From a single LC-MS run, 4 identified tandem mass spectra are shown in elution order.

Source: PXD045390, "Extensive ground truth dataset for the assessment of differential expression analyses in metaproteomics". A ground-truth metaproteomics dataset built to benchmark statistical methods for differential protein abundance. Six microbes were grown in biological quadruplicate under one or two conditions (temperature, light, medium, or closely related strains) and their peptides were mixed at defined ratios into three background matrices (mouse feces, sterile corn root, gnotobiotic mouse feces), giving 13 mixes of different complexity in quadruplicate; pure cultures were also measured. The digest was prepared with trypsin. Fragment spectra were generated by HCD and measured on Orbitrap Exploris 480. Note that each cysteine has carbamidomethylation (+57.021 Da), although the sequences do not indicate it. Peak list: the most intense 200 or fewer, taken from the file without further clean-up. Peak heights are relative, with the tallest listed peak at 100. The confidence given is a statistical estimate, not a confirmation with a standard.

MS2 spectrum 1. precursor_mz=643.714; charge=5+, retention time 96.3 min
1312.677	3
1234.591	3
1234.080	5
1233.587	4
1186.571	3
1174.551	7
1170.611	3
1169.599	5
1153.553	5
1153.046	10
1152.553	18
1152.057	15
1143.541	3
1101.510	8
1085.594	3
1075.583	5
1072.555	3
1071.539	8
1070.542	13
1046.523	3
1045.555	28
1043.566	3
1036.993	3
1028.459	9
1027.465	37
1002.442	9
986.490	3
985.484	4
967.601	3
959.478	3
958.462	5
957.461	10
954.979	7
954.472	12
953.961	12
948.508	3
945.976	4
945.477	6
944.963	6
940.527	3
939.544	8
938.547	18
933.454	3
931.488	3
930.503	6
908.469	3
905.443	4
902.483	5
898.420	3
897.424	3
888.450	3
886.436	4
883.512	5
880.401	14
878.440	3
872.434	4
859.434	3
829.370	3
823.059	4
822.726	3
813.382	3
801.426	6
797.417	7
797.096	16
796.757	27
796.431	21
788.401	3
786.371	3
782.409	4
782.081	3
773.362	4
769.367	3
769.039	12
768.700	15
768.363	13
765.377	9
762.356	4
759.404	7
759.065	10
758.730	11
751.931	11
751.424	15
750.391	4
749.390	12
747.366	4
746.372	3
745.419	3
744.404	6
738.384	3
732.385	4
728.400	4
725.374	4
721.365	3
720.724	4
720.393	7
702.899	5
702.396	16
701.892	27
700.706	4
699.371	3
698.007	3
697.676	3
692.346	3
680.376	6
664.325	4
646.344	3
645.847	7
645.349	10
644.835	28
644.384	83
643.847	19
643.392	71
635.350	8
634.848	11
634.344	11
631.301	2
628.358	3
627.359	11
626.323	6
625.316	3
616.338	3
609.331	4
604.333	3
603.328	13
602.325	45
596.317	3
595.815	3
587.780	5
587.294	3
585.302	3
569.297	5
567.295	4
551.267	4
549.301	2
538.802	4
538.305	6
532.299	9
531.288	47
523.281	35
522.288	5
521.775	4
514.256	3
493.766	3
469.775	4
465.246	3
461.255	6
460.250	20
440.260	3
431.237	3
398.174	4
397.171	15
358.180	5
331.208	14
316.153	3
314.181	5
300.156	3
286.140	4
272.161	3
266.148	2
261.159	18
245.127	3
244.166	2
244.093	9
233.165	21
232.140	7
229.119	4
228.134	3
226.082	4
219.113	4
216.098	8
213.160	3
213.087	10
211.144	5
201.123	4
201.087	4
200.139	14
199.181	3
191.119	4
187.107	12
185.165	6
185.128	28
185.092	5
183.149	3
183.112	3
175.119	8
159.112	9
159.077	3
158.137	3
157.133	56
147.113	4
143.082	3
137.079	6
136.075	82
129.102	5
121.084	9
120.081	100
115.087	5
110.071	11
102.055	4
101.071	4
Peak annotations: y_1 (175.119), y_2 (232.140), y_3 (331.208), y_4 (460.250), y_5 (531.288), y_5^2 (266.148), y_6 (602.325), y_7 (749.390), y_9 (1027.465), b_6 (747.366), b_16^2 (897.424), b_17^2 (953.961), b_19^3 (697.676), b_21^2 (1152.057), b_21^3 (768.363), b_22^2 (1233.587), b_22^3 (822.726), y_3-NH3 (314.181), y_5-NH3 (514.256), y_6-NH3 (585.302), b_17-H2O^2 (944.963), b_19-H2O^2 (1036.993), b_21-NH3^2 (1143.541), EVG internal (286.140), IAD internal (300.156), PSPD internal (397.171), Q immonium (101.071), E immonium (102.055), H immonium (110.071), F immonium (120.081), Y immonium (136.075), F immonium iso1 (121.084), Y immonium iso1 (137.079), PSPD internal iso1 (398.174), y_4 iso1 (461.255), y_6 iso1 (603.328), y_6 iso2 (604.333), b_19^3 iso1 (698.007), y_7 iso1 (750.391), b_21^3 iso1 (768.700), b_21^3 iso2 (769.039), b_21^3 iso3 (769.367), b_22^3 iso1 (823.059), y_9 iso1 (1028.459), b_21^2 iso1 (1152.553), b_21^2 iso2 (1153.046), b_21^2 iso3 (1153.553), b_22^2 iso1 (1234.080), b_22^2 iso2 (1234.591)
Match: FDQDKIADHSTSLPHTIPSPDYFAAEVGR
How sure: probable
Competing matches: none found
Modified residues: none
Bonds covered: 13 of 28
Order not fixed by the main ion series: F1-I6, A7-T16, P18-S19
Further peaks fit a co-eluting peptide: ALLDERDSGLVIVDHPLTPVQQR [z=4] - b_2 (185.128), y_3 (431.237), y_5 (627.359), y_6 (728.400), b_9 (957.461), b_10 (1070.542)

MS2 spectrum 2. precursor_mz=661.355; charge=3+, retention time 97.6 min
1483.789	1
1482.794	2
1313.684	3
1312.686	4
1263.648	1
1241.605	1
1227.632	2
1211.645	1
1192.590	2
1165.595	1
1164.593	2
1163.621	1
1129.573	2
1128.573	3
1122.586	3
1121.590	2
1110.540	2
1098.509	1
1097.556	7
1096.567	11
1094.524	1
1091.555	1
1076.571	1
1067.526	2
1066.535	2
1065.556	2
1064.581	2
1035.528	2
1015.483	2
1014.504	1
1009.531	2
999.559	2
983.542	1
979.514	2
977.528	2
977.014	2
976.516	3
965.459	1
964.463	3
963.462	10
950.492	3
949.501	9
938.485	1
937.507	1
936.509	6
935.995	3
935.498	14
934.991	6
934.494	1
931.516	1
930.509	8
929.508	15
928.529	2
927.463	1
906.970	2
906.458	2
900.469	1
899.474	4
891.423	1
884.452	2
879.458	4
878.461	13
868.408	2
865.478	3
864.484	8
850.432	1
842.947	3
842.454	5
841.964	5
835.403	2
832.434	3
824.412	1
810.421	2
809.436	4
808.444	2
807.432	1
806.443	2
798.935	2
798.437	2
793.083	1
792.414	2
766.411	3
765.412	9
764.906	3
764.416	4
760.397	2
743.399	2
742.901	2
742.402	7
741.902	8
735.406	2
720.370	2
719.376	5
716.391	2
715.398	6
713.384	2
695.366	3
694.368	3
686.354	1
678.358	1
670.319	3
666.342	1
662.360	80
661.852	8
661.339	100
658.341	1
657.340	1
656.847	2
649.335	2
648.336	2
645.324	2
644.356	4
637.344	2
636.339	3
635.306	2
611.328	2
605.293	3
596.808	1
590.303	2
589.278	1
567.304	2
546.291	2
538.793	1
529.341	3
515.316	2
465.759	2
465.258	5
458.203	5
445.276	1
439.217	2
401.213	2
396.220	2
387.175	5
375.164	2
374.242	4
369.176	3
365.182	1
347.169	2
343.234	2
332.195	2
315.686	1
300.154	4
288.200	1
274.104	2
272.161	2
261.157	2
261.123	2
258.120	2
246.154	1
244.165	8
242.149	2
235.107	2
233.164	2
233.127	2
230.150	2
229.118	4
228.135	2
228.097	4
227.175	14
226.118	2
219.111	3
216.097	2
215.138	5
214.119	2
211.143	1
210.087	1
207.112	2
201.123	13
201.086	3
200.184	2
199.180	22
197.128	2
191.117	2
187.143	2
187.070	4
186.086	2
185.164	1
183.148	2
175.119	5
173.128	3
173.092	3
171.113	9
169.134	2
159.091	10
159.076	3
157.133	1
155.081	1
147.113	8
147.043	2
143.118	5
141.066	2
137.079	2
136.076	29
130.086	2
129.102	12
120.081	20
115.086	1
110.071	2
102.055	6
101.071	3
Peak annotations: y_1 (147.113), y_3 (439.217), y_4 (567.304), y_6 (808.444), y_8 (1064.581), y_9 (1211.645), y_10 (1312.686), y_10^2 (656.847), y_11^2 (713.384), y_12 (1482.794), y_12^2 (741.902), y_13^2 (798.437), y_14^2 (841.964), y_16^2 (934.991), b_2 (171.113), b_3 (300.154), y_1-H2O (129.102), y_1-NH3 (130.086), y_5-NH3 (678.358), y_6-NH3^2 (396.220), y_10-NH3^2 (648.336), b_4-H2O (369.176), a_2 (143.118), a_3 (272.161), GES internal (274.104), Q immonium (101.071), E immonium (102.055), F immonium (120.081), Y immonium (136.076), Y immonium iso1 (137.079), y_12^2 iso1 (742.402), y_12^2 iso2 (742.901), y_12^2 iso3 (743.399), y_13^2 iso1 (798.935), y_10 iso1 (1313.684), y_12 iso1 (1483.789)
Match: LGESLGITFQQIQKYEK
How sure: confident
Competing matches: none found
Modified residues: none
Bonds covered: 13 of 16
Order not fixed by the main ion series: I12-Q13, Y15-E16
Further peaks fit a co-eluting peptide: LLFAYAEATVPK [z=2] - b_2 (227.175), y_2 (244.165), y_3 (343.234), b_3 (374.242), b_4 (445.276), y_5 (515.316), y_6 (644.356), y_7 (715.398), y_8 (878.461), b_8 (879.458), y_9 (949.501), y_10 (1096.567)

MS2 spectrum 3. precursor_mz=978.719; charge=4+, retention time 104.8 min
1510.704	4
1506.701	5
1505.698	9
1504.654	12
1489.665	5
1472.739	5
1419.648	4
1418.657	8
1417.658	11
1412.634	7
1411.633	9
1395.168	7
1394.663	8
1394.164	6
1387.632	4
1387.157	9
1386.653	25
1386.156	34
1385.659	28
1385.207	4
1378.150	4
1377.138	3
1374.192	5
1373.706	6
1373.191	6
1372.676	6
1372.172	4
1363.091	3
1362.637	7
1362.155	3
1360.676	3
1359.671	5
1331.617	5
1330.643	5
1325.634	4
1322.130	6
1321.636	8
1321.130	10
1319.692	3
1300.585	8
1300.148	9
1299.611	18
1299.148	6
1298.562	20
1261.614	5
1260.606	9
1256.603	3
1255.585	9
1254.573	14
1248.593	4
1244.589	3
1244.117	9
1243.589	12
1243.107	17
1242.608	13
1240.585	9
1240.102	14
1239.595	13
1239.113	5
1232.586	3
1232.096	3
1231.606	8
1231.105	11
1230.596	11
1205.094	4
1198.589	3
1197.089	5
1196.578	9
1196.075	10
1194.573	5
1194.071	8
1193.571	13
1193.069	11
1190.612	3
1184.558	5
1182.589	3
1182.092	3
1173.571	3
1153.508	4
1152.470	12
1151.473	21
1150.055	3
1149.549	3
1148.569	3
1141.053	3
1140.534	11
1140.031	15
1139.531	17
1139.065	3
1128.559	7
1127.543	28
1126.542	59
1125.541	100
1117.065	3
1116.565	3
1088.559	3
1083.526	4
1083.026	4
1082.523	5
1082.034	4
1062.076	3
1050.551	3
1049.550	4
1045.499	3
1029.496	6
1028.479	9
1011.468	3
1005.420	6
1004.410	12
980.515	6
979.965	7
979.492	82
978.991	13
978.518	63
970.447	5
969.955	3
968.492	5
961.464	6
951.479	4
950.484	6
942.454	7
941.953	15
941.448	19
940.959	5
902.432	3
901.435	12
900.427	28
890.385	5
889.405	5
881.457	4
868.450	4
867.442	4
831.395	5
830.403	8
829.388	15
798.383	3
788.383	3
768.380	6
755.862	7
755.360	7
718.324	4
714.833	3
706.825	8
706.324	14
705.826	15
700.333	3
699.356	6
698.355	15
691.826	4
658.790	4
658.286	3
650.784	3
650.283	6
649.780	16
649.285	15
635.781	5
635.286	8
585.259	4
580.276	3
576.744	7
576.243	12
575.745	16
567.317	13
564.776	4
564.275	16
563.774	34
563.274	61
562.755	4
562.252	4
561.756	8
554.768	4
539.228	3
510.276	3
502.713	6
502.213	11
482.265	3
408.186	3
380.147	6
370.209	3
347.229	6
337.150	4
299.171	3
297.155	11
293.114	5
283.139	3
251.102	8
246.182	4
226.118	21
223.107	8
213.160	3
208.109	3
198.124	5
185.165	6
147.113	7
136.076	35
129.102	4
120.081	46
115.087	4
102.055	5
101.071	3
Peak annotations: y_1 (147.113), y_2 (246.182), y_3 (347.229), y_5 (567.317), y_6 (698.355), y_7 (829.388), y_8 (900.427), y_9 (1028.479), y_10 (1125.541), y_10^2 (563.274), y_11 (1254.573), y_12 (1417.658), y_13 (1504.654), y_20^2 (1149.549), y_21^2 (1193.069), y_22^2 (1242.608), y_23^2 (1299.148), b_2 (226.118), b_3 (297.155), b_12^2 (658.286), b_13^2 (714.833), b_25^2 (1394.164), y_1-H2O (129.102), y_9-NH3 (1011.468), y_10-NH3^2 (554.768), y_12-H2O^2 (700.333), y_20-NH3^2 (1141.053), y_21-NH3^2 (1184.558), b_2-H2O (208.109), b_6-H2O (580.276), b_7-NH3 (718.324), b_10-NH3 (1004.410), b_10-H2O^2 (502.213), b_11-NH3 (1151.473), b_11-H2O^2 (575.745), b_12-NH3 (1298.562), b_12-H2O^2 (649.285), b_12-NH3^2 (649.780), b_13-NH3 (1411.633), b_13-H2O^2 (705.826), b_14-NH3 (1510.704), b_14-H2O^2 (755.360), b_17-H2O^2 (940.959), b_17-NH3^2 (941.448), b_20-H2O^2 (1082.034), b_20-NH3^2 (1082.523), b_21-H2O^2 (1139.065), b_21-NH3^2 (1139.531), b_22-NH3^2 (1196.075), b_23-H2O^2 (1239.113), b_23-NH3^2 (1239.595), b_24-NH3^2 (1321.130), b_25-NH3^2 (1385.659), a_1 (101.071), a_2 (198.124), IV-CO internal (185.165), IV internal (213.160), SY-CO internal (223.107), SY internal (251.102), PGQ internal (283.139), YE internal (293.114), SYE internal (380.147), E immonium (102.055), F immonium (120.081), Y immonium (136.076), b_10-H2O^2 iso1 (502.713), y_10^2 iso1 (563.774), y_10^2 iso2 (564.275), y_10^2 iso3 (564.776), b_11-H2O^2 iso1 (576.243), b_11-H2O^2 iso2 (576.744), b_12-NH3^2 iso1 (650.283), b_12-NH3^2 iso2 (650.784), b_12^2 iso1 (658.790), y_6 iso1 (699.356), b_13-H2O^2 iso1 (706.324), b_13-H2O^2 iso2 (706.825), b_14-H2O^2 iso1 (755.862), y_8 iso1 (901.435), y_8 iso2 (902.432), b_17-NH3^2 iso1 (941.953), b_17-NH3^2 iso2 (942.454), b_10-NH3 iso1 (1005.420), b_20-NH3^2 iso1 (1083.026), b_20-NH3^2 iso2 (1083.526), y_10 iso1 (1126.542), y_10 iso2 (1127.543), b_21-NH3^2 iso1 (1140.031), b_21-NH3^2 iso2 (1140.534), y_20^2 iso1 (1150.055), b_11-NH3 iso1 (1152.470), y_21^2 iso1 (1193.571), y_21^2 iso2 (1194.071), y_21^2 iso3 (1194.573), b_22-NH3^2 iso1 (1196.578), b_22-NH3^2 iso2 (1197.089), b_23-NH3^2 iso1 (1240.102), y_22^2 iso1 (1243.107), y_11 iso1 (1255.585), b_24-NH3^2 iso1 (1321.636), b_24-NH3^2 iso2 (1322.130), b_25-NH3^2 iso1 (1386.156), b_25-NH3^2 iso2 (1386.653), b_25-NH3^2 iso3 (1387.157), b_25^2 iso1 (1394.663), b_25^2 iso2 (1395.168), b_13-NH3 iso1 (1412.634), y_12 iso1 (1418.657), y_12 iso2 (1419.648)
Match: QPASVDHGDNFFIVSQRPGQNISYEPQAMMGYTVK
How sure: confident
Competing matches: none found
Modified residues: none
Bonds covered: 18 of 34
Order not fixed by the main ion series: Q1-P2, S4-F12, Q16-I22, G31-Y32

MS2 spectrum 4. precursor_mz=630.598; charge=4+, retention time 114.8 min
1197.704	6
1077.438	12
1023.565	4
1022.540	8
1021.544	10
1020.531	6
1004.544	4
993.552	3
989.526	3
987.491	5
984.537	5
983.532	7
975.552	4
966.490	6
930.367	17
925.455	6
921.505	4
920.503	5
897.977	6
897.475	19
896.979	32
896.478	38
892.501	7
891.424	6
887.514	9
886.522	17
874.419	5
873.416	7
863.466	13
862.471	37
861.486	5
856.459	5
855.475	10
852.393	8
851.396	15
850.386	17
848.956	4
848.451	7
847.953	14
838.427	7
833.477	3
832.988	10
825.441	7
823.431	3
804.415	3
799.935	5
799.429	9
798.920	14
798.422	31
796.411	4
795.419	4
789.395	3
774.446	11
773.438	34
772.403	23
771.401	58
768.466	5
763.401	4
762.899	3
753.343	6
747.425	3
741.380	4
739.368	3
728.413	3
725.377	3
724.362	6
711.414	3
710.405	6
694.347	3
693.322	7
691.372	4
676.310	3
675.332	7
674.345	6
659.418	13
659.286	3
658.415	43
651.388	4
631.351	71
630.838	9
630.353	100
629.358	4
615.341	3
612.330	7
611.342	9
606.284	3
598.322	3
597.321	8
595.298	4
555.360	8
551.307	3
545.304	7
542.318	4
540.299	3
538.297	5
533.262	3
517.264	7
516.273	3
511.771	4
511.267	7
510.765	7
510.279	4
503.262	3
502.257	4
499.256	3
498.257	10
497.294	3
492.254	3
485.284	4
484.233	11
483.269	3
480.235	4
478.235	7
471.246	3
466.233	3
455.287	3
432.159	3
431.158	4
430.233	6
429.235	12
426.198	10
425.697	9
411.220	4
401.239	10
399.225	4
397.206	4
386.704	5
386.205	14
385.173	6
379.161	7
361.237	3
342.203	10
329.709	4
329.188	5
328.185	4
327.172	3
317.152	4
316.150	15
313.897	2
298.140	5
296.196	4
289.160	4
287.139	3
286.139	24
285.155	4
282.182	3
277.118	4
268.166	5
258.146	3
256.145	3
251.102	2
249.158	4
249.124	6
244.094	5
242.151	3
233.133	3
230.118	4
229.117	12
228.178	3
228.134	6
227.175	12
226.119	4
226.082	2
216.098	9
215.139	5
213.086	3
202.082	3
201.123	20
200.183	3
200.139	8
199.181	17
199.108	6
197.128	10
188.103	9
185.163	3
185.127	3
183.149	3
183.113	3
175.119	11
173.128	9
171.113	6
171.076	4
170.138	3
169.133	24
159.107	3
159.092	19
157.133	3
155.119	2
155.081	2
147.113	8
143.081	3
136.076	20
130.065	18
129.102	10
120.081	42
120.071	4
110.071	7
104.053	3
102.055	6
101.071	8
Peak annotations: y_1 (175.119), y_4 (545.304), y_5 (674.345), y_6 (771.401), y_6^2 (386.205), y_12^2 (762.899), y_13^2 (798.422), y_14^2 (847.953), y_15^2 (896.478), y_17^2 (989.526), b_2 (201.123), b_3 (316.150), b_4 (429.235), b_5 (542.318), b_7 (728.413), b_2-H2O (183.113), b_3-H2O (298.140), b_4-H2O (411.220), b_6-H2O (611.342), b_7-H2O (710.405), a_2 (173.128), a_4 (401.239), PVA internal (268.166), VPV internal (296.196), DIL internal (342.203), Q immonium (101.071), E immonium (102.055), W immonium (159.092), b_3 iso1 (317.152), y_6^2 iso1 (386.704), b_7-H2O iso1 (711.414), y_12^2 iso1 (763.401), y_6 iso1 (772.403), y_13^2 iso1 (798.920), y_13^2 iso2 (799.429), y_13^2 iso3 (799.935), y_14^2 iso1 (848.451), y_14^2 iso2 (848.956), y_15^2 iso1 (896.979), y_15^2 iso2 (897.475), y_15^2 iso3 (897.977)
Match: LSDILSVPVAVRPNWTPEEIQR
How sure: confident
Competing matches: none found
Modified residues: none
Bonds covered: 12 of 21
Order not fixed by the main ion series: L1-S2, S6-V7, V11-T16, E19-Q21